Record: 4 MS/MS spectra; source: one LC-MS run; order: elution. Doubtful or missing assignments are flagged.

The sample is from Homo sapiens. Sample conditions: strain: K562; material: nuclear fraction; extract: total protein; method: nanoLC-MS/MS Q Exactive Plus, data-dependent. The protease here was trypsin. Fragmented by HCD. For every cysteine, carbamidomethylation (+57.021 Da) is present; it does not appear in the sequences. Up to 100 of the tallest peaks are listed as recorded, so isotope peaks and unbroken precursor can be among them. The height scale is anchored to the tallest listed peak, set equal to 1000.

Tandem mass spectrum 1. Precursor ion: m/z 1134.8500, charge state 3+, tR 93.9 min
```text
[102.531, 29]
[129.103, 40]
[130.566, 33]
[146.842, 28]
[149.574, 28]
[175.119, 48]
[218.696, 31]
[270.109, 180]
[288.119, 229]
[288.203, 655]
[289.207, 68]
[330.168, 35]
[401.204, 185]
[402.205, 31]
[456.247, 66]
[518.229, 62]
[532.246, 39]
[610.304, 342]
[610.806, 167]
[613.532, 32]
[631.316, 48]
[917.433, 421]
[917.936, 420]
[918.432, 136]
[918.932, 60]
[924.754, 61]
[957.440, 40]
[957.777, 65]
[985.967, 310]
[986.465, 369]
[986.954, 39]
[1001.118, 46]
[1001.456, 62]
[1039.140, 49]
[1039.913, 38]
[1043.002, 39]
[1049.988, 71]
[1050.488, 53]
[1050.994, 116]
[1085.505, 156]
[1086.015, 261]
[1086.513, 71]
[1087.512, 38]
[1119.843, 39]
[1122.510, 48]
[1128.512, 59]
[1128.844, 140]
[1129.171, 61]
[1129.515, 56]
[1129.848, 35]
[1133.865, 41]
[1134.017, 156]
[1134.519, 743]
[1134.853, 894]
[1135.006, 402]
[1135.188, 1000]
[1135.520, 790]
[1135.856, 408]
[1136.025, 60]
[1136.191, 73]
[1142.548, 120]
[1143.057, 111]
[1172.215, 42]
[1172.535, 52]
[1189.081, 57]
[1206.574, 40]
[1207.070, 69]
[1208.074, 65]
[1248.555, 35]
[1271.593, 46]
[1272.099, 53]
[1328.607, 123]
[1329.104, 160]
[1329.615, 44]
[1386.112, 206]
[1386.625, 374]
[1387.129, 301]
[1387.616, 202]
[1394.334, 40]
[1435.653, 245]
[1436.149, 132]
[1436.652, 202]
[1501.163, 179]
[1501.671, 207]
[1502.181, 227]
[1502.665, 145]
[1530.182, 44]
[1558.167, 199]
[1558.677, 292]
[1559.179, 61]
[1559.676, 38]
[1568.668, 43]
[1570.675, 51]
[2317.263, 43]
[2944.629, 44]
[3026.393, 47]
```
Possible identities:
#1 ASEIMVDDEELAQHPATTEDIRVCCQDIR at M+1 - 0.90
Measured neutral mass: 3401.528 Da (M+1 peak)
Peak labels: y1 at 175.119 | b3-H2O at 270.109 | b3 at 288.119 | y2 at 288.203 | y2 isotope at 289.207 | int(SEI) at 330.168 | b4 at 401.204 | b4 isotope at 402.205 | b5 at 532.246 | y9++ at 610.304 | y9++ isotope at 610.806 | b6 at 631.316 | y15++ at 917.433 | y15++ isotope at 917.936 | y15++ 2nd isotope at 918.432 | y15++ 3rd isotope at 918.932 | y16++ at 985.967 | y16++ isotope at 986.465 | y17++ at 1049.988 | y17++ isotope at 1050.488 | y17++ 2nd isotope at 1050.994 | y18++ at 1085.505 | y18++ isotope at 1086.015 | y18++ 2nd isotope at 1086.513 | p-H2O+++ at 1128.512 | p-NH3+++ at 1128.844 | p-NH3+++ isotope at 1129.171 | p-NH3+++ 2nd isotope at 1129.515 | p-NH3+++ 3rd isotope at 1129.848 | p+++ at 1134.519 | p+++ isotope at 1134.853 | p+++ 2nd isotope at 1135.188 | p+++ 3rd isotope at 1135.520 | y20++ at 1206.574 | y20++ isotope at 1207.070 | y22++ at 1328.607 | y22++ isotope at 1329.104 | y22++ 2nd isotope at 1329.615 | y23++ at 1386.112 | y23++ isotope at 1386.625 | y23++ 2nd isotope at 1387.129 | y24++ at 1435.653 | y24++ isotope at 1436.149 | y24++ 2nd isotope at 1436.652 | y25++ at 1501.163 | y25++ isotope at 1501.671 | y25++ 2nd isotope at 1502.181 | b14 at 1568.668

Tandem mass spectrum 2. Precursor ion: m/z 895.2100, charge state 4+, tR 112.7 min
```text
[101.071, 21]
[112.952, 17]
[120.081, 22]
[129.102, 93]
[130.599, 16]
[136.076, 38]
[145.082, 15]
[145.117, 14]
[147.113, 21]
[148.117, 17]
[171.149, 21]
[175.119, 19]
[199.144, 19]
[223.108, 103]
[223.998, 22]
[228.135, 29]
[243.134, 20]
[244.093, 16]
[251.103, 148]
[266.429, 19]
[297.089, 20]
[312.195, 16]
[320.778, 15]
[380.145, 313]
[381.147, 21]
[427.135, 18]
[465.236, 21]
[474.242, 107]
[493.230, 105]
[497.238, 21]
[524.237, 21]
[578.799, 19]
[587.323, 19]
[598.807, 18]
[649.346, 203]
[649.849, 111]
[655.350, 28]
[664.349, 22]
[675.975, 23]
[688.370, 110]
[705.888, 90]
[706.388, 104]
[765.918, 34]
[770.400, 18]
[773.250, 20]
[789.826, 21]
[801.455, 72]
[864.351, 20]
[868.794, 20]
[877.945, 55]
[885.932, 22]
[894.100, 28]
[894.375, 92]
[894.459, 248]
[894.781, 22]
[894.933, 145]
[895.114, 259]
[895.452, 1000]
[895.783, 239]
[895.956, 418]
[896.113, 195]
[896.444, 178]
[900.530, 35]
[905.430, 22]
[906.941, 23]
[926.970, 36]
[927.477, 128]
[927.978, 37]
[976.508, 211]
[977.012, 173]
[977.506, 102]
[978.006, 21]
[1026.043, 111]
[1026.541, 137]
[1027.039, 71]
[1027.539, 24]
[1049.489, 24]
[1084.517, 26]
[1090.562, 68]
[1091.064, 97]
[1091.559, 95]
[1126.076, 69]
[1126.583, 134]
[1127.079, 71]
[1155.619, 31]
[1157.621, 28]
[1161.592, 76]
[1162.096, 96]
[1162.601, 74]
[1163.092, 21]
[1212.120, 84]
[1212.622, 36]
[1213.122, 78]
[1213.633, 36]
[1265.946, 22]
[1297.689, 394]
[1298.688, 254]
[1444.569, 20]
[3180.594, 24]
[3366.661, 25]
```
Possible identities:
#1 GGKTVNELQN[Deamidated]LTAAEVVVPRDQTPDENDQVIVK - 0.45
#2 GGKTVN[Deamidated]ELQNLTAAEVVVPRDQTPDENDQVIVK - 0.30
#3 GGKTVNELQ[Deamidated]NLTAAEVVVPRDQTPDENDQVIVK - 0.15
Too few site-determining ions to place the modification firmly.
Measured neutral mass: 3576.811 Da
Peak labels, assuming the first: Imm-Q at 101.071 | y1-H2O at 129.102 | y1 at 147.113 | y10++ at 578.799 | b13-H2O++ at 655.350 | b13++ at 664.349 | y16++ at 926.970 | b9 at 927.477 | y17++ at 976.508 | y17++ isotope at 977.012 | y17++ 2nd isotope at 977.506 | y17++ 3rd isotope at 978.006 | y18++ at 1026.043 | y18++ isotope at 1026.541 | y18++ 2nd isotope at 1027.039 | y18++ 3rd isotope at 1027.539 | y19++ at 1090.562 | y19++ isotope at 1091.064 | y19++ 2nd isotope at 1091.559 | y20++ at 1126.076 | y20++ isotope at 1126.583 | y20++ 2nd isotope at 1127.079 | b11 at 1155.619 | y21++ at 1161.592 | y21++ isotope at 1162.096 | y21++ 2nd isotope at 1162.601 | y22++ at 1212.120 | y22++ isotope at 1212.622 | y22++ 2nd isotope at 1213.122 | y22++ 3rd isotope at 1213.633

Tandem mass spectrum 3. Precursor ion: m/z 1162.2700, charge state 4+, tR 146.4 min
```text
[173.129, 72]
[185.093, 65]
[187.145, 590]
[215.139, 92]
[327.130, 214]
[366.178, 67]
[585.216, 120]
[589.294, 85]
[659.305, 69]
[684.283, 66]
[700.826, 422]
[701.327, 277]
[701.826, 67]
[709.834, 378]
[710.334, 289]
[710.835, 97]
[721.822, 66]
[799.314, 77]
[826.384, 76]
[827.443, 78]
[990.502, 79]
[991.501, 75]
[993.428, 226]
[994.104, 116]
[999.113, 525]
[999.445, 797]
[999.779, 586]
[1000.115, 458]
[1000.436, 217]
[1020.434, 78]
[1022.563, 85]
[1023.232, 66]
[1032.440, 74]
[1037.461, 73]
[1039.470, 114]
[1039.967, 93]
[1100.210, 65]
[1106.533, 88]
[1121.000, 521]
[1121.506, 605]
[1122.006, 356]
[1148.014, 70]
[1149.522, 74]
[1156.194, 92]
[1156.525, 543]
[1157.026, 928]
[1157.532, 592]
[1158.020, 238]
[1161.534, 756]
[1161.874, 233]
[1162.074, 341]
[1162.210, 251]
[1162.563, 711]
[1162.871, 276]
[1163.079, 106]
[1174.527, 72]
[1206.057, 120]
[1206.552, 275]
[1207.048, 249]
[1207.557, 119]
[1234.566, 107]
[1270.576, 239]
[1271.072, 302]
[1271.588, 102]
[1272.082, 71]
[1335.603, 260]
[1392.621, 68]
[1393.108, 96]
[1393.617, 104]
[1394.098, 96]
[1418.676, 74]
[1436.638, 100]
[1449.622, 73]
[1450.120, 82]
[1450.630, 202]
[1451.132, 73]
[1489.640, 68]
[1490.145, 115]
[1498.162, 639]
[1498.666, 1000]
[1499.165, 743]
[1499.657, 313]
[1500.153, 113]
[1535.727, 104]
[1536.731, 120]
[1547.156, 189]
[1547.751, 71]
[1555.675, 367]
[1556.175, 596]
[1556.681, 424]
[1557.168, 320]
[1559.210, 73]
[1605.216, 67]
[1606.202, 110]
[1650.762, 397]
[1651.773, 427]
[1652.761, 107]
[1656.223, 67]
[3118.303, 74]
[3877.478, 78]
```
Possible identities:
#1 TIDNQRVYDETTVDPNDEEVAYDEATDEFASYFNKQTSPK at M+1 - 0.90
Measured neutral mass: 4645.051 Da (M+1 peak)
Peak labels: int(SP) at 185.093 | a2 at 187.145 | b2 at 215.139 | int(DPN) at 327.130 | int(PNDEE) at 585.216 | b11-H2O++ at 659.305 | int(PNDEEV) at 684.283 | b12-H2O++ at 709.834 | b12-H2O++ isotope at 710.334 | b12-H2O++ 2nd isotope at 710.835 | b7 at 827.443 | b8 at 990.502 | b8 isotope at 991.501 | y26+++ at 999.113 | y26+++ isotope at 999.445 | y26+++ 2nd isotope at 999.779 | y26+++ 3rd isotope at 1000.115 | y27+++ at 1037.461 | y18++ at 1039.470 | y18++ isotope at 1039.967 | y19++ at 1121.000 | y19++ isotope at 1121.506 | y19++ 2nd isotope at 1122.006 | y20-NH3++ at 1148.014 | y20++ at 1156.525 | y20++ isotope at 1157.026 | y20++ 2nd isotope at 1157.532 | y21++ at 1206.057 | y21++ isotope at 1206.552 | y21++ 2nd isotope at 1207.048 | y21++ 3rd isotope at 1207.557 | b10 at 1234.566 | y22++ at 1270.576 | y22++ isotope at 1271.072 | b11 at 1335.603 | y24++ at 1392.621 | b12-H2O at 1418.676 | b12 at 1436.638 | y25++ at 1449.622 | y25++ isotope at 1450.120 | y25++ 2nd isotope at 1450.630 | y25++ 3rd isotope at 1451.132 | y26-NH3++ at 1489.640 | y26-NH3++ isotope at 1490.145 | y26++ at 1498.162 | y26++ isotope at 1498.666 | y26++ 2nd isotope at 1499.165 | y26++ 3rd isotope at 1499.657 | b13 at 1535.727 | b13 isotope at 1536.731 | y27-NH3++ at 1547.156 | y27++ at 1555.675 | y27++ isotope at 1556.175 | y27++ 2nd isotope at 1556.681 | y28++ at 1605.216 | b28-NH3++ at 1606.202 | b14 at 1650.762 | b14 isotope at 1651.773

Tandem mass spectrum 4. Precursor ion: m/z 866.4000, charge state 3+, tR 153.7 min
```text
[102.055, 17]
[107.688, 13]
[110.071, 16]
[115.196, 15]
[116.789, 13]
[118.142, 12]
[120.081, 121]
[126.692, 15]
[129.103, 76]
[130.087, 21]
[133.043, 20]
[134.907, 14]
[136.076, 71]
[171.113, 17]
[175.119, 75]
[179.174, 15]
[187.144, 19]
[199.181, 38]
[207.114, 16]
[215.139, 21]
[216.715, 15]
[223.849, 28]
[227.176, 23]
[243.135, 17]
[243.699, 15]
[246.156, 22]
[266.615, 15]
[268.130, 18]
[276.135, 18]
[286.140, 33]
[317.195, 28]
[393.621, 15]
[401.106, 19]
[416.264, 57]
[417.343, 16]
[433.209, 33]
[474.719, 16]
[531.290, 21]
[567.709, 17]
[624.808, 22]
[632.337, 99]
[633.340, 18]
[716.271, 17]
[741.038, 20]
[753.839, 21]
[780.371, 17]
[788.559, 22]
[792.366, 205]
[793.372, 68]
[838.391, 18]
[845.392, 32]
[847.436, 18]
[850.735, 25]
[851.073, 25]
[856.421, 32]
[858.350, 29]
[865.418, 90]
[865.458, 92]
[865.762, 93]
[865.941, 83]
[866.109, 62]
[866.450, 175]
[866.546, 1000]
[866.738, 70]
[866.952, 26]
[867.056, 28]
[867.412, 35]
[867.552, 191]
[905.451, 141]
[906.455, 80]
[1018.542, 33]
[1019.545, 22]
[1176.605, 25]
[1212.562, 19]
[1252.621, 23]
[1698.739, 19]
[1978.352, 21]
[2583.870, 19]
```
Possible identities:
#1 TTTFFQFCNADSGTLLCTDVAAR at M+1 - 0.90
Measured neutral mass: 2596.178 Da (M+1 peak)
Peak labels: Imm-F at 120.081 | Imm-C(cam) at 133.043 | int(VA) at 171.113 | y1 at 175.119 | int(TL-CO) at 187.144 | int(LL-CO) at 199.181 | int(TL) at 215.139 | int(LL) at 227.176 | y2 at 246.156 | int(FQ) at 276.135 | b3-H2O at 286.140 | y3 at 317.195 | y4 at 416.264 | b4-H2O at 433.209 | y5 at 531.290 | y6 at 632.337 | y6 isotope at 633.340 | y7 at 792.366 | y7 isotope at 793.372 | y8 at 905.451 | y8 isotope at 906.455 | y9 at 1018.542 | y9 isotope at 1019.545 | y11 at 1176.605